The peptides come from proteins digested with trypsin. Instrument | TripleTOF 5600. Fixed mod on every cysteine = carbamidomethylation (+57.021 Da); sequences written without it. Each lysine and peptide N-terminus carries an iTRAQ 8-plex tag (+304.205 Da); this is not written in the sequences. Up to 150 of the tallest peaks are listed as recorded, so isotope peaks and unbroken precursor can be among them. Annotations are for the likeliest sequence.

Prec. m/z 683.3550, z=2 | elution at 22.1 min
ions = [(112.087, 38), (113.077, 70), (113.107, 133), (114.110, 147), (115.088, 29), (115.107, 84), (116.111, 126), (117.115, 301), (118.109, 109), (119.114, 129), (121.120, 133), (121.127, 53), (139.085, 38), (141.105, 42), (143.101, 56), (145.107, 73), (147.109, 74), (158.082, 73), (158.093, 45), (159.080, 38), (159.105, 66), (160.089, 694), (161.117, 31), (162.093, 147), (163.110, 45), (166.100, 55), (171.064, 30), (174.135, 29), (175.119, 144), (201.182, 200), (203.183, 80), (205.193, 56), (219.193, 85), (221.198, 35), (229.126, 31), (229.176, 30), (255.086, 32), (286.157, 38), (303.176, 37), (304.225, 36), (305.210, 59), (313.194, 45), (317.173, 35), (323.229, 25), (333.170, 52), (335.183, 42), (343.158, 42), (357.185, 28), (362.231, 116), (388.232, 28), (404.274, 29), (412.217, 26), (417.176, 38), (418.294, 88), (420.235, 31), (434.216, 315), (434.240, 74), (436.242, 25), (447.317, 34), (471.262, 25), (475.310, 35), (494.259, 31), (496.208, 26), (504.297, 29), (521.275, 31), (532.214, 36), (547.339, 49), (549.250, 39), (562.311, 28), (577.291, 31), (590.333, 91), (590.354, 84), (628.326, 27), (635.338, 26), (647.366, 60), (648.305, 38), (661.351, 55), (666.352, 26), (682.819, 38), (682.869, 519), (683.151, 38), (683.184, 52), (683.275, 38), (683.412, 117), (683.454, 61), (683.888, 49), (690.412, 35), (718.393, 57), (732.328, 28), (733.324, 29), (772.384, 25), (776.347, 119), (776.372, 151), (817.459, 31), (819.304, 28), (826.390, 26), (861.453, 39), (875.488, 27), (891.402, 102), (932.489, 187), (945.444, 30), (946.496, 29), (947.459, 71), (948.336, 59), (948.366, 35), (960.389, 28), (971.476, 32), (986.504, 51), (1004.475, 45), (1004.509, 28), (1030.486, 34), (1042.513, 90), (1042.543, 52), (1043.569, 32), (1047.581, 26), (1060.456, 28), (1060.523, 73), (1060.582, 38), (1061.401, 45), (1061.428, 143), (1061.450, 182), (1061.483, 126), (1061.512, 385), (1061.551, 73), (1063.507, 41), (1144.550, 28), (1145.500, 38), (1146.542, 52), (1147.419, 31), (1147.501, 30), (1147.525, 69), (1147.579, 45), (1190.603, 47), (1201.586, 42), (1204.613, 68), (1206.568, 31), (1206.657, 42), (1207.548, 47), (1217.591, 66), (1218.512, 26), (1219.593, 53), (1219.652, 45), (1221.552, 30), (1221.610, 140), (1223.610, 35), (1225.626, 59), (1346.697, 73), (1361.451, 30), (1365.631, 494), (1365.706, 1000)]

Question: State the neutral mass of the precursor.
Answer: Neutral mass: 1364.695 Da; formula: (m/z − 1.00728) × 2.

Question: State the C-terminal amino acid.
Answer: Arginine, i.e. R.

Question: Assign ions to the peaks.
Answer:
y1 175.119
y3 303.176
y4 434.216
y5 549.250
y6 648.305
y8 776.372
y9 891.402
y10 1004.475
b1 362.231
b2 475.310
b3 590.354
b4 647.366
b5 718.393
b6 817.459
b7 932.489
y1-NH3 158.093
y2-NH3 229.126
y5-NH3 532.214
a2 447.317
parent 1365.706
immonium R-NH3 112.087
tag ion 305.210
reporter 113.107
reporter 114.110
reporter 115.107
reporter 116.111
reporter 117.115
reporter 118.109
reporter 119.114
reporter 121.120

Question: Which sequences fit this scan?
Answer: GLDGAVDMGAR
Confidence: confident

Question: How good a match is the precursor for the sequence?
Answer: Theoretical m/z = 683.3585, thus error = -5.2 ppm.

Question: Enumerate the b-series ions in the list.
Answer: b1, b2, b3, b4, b5, b6 and b7.

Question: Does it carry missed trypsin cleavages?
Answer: None present.